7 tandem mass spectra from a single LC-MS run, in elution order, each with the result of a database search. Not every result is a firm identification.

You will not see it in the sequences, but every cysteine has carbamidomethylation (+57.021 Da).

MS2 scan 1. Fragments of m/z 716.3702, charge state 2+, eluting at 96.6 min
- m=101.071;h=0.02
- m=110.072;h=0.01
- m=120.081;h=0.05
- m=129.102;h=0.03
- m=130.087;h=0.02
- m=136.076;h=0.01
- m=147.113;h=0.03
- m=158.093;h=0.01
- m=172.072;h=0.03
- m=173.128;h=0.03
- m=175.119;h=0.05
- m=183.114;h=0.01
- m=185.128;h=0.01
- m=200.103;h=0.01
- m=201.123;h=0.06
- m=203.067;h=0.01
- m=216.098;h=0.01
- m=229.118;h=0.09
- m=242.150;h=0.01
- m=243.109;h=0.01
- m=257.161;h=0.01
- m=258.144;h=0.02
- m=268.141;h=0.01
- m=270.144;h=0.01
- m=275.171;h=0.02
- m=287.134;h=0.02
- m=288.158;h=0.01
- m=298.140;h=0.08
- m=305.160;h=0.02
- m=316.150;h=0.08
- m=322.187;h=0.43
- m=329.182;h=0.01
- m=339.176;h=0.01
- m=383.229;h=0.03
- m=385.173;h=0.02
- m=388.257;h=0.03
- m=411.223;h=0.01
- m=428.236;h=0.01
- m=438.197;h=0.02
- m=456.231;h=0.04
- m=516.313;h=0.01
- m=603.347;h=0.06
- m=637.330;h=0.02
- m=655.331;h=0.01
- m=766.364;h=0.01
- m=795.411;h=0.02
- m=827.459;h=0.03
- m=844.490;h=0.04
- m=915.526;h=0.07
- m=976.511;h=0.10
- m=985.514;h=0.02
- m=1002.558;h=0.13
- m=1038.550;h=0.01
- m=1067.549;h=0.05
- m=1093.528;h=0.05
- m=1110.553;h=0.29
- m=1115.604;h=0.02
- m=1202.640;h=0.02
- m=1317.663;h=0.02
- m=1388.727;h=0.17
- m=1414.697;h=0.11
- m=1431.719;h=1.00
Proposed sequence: [+43.0058]-GAAGRPLELSDFR 85%
Cleavages seen: 6 of 12; Protein's organism: Rattus norvegicus; Stretches of unproven order: G1-A2, G4-R5, P6-E8, L9-D11
Identified fragments: 120.081 = F immonium, 158.093 = y(1)-NH3, 172.072 = b(2), 175.119 = y(1), 200.103 = internal AAG, 243.109 = b(3), 268.141 = b(6)-H2O++, 298.140 = internal LSD-H2O, 305.160 = y(2)-NH3, 316.150 = internal LSD, 322.187 = y(2), 428.236 = a(5), 456.231 = b(5), 637.330 = y(5), 655.331 = internal PLELSD, 795.411 = b(8), 976.511 = y(8), 1093.528 = b(11)-NH3, 1110.553 = b(11)

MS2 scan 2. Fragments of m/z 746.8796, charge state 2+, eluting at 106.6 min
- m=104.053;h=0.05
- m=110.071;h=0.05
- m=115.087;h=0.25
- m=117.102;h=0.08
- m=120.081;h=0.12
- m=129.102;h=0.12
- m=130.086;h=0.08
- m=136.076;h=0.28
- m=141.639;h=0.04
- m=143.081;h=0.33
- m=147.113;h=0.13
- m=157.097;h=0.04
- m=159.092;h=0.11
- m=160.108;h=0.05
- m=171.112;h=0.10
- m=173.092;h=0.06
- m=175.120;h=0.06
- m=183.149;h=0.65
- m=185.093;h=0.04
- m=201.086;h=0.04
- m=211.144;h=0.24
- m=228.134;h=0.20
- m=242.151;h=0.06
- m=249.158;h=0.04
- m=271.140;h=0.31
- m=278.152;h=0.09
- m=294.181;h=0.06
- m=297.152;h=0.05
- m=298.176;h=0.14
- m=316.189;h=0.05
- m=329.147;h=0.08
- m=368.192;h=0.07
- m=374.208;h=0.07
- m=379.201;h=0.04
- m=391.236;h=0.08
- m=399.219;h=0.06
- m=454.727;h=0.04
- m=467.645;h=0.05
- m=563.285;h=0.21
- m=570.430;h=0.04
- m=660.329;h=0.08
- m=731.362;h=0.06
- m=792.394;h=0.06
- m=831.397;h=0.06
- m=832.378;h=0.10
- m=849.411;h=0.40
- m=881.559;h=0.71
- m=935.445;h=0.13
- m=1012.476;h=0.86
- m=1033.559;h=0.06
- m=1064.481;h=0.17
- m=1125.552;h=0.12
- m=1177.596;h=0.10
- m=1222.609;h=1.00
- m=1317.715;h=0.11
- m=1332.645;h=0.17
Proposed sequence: [+43.0058]-VQPIYGGTNEIMK 90%
Cleavages seen: 9 of 12; Protein's organism: Rattus norvegicus; Stretches of unproven order: G7-E10
Identified fragments: 104.053 = M immonium, 115.087 = a(1), 129.102 = y(1)-H2O, 130.086 = y(1)-NH3, 136.076 = Y immonium, 143.081 = b(1), 147.113 = y(1), 183.149 = internal PI-CO, 211.144 = internal PI, 271.140 = b(2), 278.152 = y(2), 368.192 = b(3), 374.208 = y(3)-NH3, 391.236 = y(3), 563.285 = y(10)++, 792.394 = y(7), 831.397 = y(8)-H2O, 832.378 = y(8)-NH3, 849.411 = y(8), 1012.476 = y(9), 1125.552 = y(10), 1222.609 = y(11), 1332.645 = y(12)-H2O

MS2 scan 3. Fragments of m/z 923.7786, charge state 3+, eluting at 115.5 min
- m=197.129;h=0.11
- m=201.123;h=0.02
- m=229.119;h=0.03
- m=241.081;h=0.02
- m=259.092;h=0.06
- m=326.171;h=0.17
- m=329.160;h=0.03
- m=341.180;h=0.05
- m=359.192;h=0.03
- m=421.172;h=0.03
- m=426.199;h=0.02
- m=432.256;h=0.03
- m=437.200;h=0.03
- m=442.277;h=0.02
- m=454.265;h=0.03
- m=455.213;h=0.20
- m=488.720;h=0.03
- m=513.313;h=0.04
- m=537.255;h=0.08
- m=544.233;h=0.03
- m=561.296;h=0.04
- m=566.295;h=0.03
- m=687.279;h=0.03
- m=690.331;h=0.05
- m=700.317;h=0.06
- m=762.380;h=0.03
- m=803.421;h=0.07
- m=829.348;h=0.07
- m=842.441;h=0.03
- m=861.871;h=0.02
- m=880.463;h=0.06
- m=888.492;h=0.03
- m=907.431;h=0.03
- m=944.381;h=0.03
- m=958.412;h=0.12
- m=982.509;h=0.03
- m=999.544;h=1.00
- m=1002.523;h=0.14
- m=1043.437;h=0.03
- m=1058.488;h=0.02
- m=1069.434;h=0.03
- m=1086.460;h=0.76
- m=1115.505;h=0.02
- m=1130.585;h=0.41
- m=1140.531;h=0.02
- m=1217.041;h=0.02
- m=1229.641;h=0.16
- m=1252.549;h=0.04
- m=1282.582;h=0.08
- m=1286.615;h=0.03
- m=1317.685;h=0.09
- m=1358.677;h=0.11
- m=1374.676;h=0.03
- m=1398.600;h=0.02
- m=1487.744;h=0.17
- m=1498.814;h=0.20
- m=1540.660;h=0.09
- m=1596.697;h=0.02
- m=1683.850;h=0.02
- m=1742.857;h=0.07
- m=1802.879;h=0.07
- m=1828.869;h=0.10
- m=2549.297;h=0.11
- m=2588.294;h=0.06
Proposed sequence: [+43.0058]-VWAHYEEQPVEEVMPVLEEKER 85%
Cleavages seen: 15 of 21; Protein's organism: Rattus norvegicus; Stretches of unproven order: V1-W2, A3-H4, P9-V10, P15-V16, K20-R22
Identified fragments: 197.129 = internal PV, 201.123 = internal VE-CO, 229.119 = internal VE, 241.081 = internal EE-H2O, 259.092 = internal EE, 326.171 = internal PVE, 329.160 = b(2), 432.256 = y(3), 455.213 = internal PVEE, 537.255 = b(4), 561.296 = y(4), 690.331 = y(5), 700.317 = b(5), 803.421 = y(6), 829.348 = b(6), 842.441 = y(14)++, 958.412 = b(7), 982.509 = y(8)-NH3, 999.544 = y(8), 1069.434 = b(8)-NH3, 1086.460 = b(8), 1130.585 = y(9), 1229.641 = y(10), 1282.582 = b(10), 1358.677 = y(11), 1487.744 = y(12), 1540.660 = b(12), 1683.850 = y(14)

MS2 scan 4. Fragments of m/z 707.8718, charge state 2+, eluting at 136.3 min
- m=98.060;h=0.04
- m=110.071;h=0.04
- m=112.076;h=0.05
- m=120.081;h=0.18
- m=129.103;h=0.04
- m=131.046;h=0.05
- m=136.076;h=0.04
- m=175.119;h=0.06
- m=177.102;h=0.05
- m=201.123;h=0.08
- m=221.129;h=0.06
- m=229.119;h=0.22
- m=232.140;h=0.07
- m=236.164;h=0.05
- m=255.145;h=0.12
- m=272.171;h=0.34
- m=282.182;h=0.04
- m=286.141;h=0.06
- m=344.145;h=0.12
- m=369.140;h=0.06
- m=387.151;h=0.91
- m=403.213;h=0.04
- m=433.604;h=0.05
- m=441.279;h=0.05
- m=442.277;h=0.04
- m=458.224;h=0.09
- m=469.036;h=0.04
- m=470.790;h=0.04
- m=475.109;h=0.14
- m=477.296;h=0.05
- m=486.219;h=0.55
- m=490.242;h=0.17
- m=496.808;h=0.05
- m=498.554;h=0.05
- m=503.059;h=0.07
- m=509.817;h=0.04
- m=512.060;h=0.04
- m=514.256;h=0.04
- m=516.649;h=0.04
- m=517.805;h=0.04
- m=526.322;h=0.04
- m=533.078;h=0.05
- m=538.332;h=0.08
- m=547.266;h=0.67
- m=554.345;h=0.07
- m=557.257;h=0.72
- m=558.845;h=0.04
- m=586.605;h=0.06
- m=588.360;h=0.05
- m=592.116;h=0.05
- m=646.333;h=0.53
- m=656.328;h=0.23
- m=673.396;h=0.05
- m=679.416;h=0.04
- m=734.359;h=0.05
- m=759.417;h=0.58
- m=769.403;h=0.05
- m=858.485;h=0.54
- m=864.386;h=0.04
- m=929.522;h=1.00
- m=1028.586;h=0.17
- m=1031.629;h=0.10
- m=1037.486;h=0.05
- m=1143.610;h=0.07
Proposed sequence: [+43.0058]-DLDVAVLVGSMPR 85%
Cleavages seen: 11 of 12; Protein's organism: Rattus norvegicus; Stretches of unproven order: D1-L2
Identified fragments: 131.046 = a(1), 175.119 = y(1), 201.123 = internal LD-CO, 229.119 = internal LD, 255.145 = y(2)-NH3, 272.171 = y(2), 286.141 = internal DVA, 369.140 = b(3)-H2O, 387.151 = b(3), 403.213 = y(3), 458.224 = a(4), 486.219 = b(4), 490.242 = y(4), 547.266 = y(5), 557.257 = b(5), 646.333 = y(6), 656.328 = b(6), 759.417 = y(7), 769.403 = b(7), 858.485 = y(8), 929.522 = y(9), 1028.586 = y(10), 1143.610 = y(11)

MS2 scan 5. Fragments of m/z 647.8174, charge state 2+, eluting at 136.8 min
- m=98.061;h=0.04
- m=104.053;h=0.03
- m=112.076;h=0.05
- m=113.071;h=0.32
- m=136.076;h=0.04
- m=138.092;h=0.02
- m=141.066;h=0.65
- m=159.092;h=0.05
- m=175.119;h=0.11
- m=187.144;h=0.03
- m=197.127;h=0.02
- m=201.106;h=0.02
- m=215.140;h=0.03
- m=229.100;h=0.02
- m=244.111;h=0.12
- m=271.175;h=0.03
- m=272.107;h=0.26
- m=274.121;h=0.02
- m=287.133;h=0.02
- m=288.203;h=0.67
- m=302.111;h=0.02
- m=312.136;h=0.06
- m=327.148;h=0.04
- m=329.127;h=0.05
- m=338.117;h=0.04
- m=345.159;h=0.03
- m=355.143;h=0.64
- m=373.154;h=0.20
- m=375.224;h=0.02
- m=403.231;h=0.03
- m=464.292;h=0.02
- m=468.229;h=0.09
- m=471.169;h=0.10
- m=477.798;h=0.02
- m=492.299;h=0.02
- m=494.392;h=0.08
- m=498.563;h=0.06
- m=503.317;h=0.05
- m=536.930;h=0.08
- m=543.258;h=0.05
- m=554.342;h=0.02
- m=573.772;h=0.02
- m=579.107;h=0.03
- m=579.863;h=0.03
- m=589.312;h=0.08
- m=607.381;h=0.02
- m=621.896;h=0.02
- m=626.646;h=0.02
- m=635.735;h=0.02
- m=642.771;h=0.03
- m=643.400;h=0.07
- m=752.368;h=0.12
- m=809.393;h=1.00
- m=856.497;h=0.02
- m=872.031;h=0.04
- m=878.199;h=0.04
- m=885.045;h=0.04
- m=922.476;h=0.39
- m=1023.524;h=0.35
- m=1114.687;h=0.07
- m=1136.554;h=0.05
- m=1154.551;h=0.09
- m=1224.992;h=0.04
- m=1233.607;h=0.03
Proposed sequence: [+43.0058]-PMTLGYWDIR 85%
Cleavages seen: 9 of 9; Stretches of unproven order: none
Identified fragments: 104.053 = M immonium, 113.071 = a(1), 136.076 = Y immonium, 141.066 = b(1), 159.092 = W immonium, 175.119 = y(1), 187.144 = internal TL-CO, 197.127 = internal TL-H2O, 215.140 = internal TL, 244.111 = a(2), 271.175 = y(2)-NH3, 272.107 = b(2), 274.121 = internal WD-CO, 288.203 = y(2), 302.111 = internal WD, 345.159 = a(3), 355.143 = b(3)-H2O, 373.154 = b(3), 403.231 = y(3), 468.229 = b(4)-H2O, 543.258 = b(5), 589.312 = y(4), 752.368 = y(5), 809.393 = y(6), 922.476 = y(7), 1023.524 = y(8), 1136.554 = y(9)-H2O, 1154.551 = y(9)

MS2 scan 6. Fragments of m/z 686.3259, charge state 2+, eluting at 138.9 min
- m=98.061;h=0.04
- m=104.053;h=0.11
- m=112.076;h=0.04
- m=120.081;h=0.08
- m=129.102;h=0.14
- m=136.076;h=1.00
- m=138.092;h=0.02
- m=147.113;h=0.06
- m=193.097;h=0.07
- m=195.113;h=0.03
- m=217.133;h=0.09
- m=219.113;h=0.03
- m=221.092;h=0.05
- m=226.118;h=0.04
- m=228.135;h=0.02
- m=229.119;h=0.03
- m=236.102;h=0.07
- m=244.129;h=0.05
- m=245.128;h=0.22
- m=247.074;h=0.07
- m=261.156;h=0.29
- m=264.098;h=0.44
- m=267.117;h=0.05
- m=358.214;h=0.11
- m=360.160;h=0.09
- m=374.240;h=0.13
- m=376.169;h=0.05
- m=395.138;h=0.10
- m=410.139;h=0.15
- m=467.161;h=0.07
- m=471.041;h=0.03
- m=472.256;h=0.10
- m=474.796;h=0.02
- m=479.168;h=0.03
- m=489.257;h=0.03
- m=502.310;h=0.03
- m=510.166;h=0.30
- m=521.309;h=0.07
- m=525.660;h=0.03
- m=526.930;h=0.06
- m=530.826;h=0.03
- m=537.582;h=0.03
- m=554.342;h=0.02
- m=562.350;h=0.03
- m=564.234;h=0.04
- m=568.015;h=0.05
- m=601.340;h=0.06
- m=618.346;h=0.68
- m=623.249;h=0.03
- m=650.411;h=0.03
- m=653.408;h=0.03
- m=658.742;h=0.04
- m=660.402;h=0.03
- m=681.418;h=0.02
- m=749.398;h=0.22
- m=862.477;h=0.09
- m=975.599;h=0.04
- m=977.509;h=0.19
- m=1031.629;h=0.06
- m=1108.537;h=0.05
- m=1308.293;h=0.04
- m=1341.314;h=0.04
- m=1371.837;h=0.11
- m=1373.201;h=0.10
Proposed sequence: [+43.0058]-GYMDLMPFINK 85%
Cleavages seen: 8 of 10; Protein's organism: Rattus norvegicus; Stretches of unproven order: G1-Y2, M6-P7
Identified fragments: 104.053 = M immonium, 120.081 = F immonium, 129.102 = y(1)-H2O, 136.076 = Y immonium, 147.113 = y(1), 217.133 = internal PF-CO, 228.135 = internal IN, 229.119 = internal DL, 236.102 = a(2), 244.129 = y(2)-NH3, 245.128 = internal PF, 247.074 = internal MD, 261.156 = y(2), 264.098 = b(2), 358.214 = internal PFI, 360.160 = internal MDL, 374.240 = y(3), 376.169 = internal MPF, 395.138 = b(3), 410.139 = internal YMD, 472.256 = internal PFIN, 489.257 = y(8)++, 510.166 = b(4), 521.309 = y(4), 601.340 = y(5)-NH3, 623.249 = b(5), 749.398 = y(6), 862.477 = y(7), 977.509 = y(8)

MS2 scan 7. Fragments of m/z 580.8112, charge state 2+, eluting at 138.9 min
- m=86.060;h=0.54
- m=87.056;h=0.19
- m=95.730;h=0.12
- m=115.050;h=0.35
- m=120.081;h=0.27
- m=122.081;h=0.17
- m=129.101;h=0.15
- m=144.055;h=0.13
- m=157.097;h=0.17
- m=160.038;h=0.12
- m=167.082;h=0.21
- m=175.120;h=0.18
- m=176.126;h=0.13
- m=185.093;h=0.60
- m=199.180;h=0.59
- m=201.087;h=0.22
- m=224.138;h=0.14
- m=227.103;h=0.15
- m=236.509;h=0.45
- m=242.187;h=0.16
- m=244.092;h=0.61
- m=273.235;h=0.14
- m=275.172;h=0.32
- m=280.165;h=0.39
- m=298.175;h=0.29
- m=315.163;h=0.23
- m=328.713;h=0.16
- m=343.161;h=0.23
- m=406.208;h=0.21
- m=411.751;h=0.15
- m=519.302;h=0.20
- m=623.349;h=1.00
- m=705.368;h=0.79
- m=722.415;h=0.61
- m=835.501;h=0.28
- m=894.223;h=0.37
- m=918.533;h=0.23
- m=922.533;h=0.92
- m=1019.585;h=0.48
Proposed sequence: [+43.0058]-AEVLWLMGAK 80%
Identified fragments: 87.056 = a(1), 115.050 = b(1), 129.101 = y(1)-H2O, 244.092 = b(2), 275.172 = y(3), 315.163 = a(3), 343.161 = b(3), 406.208 = y(4), 519.302 = y(5), 705.368 = y(6)

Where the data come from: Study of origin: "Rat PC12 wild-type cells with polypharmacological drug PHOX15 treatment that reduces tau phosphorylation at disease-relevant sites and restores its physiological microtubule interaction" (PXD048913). organism=Rattus norvegicus. NGF-differentiated PC12 cells were lysed in 8 M urea, reduced, alkylated and digested with trypsin/Lys-C; phosphopeptides were enriched with TiO2. Nano-LC on a PepMap C18 column, 180 min gradient, Q Exactive, label-free quantification. Enzyme used for proteolysis: trypsin. MS instrument: Q Exactive.